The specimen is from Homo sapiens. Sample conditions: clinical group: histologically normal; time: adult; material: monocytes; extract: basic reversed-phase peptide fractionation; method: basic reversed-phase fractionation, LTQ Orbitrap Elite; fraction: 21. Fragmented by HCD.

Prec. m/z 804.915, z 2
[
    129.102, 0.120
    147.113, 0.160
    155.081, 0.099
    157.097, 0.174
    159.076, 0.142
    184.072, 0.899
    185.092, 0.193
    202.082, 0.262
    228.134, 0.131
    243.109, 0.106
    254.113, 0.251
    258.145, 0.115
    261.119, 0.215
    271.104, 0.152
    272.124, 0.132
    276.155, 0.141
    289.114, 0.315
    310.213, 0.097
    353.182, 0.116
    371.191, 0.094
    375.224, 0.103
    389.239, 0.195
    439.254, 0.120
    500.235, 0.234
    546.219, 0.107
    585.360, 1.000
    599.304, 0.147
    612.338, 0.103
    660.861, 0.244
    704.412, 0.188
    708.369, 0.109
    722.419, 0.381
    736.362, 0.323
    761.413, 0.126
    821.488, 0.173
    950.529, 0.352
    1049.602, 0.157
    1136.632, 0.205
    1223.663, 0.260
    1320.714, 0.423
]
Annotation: y1-H2O = 129.102, y1 = 147.113, int. SP-CO = 157.097, int. AS = 159.076, b2-H2O = 184.072, int. SP = 185.092, b2 = 202.082, int. SPS-H2O = 254.113, y2-H2O = 258.145, a3 = 261.119, b3-H2O = 271.104, int. SPS = 272.124, y2 = 276.155, b3 = 289.114, int. PVL = 310.213, int. PSSV = 371.191, y3 = 389.239, int. PVLE = 439.254, int. PSSVE = 500.235, y5 = 585.360, int. PSSVEV = 599.304, y11 2+ = 612.338, y12 2+ = 660.861, y6-H2O = 704.412, y6 = 722.419, y7 = 821.488, y8 = 950.529, y9 = 1049.602, y10 = 1136.632, y11 = 1223.663, y12 = 1320.714
Ranking:
1. [+43.0058]-SASPSSVEVHPVLEK 99%
Formula: C69H113N19O25
Explained intensity: 86%
Bonds covered: 12 of 14
Taxon: Homo sapiens
Neutral mass: 1607.815 Da
Residues whose order the peaks leave open: S1-A2, P11-V12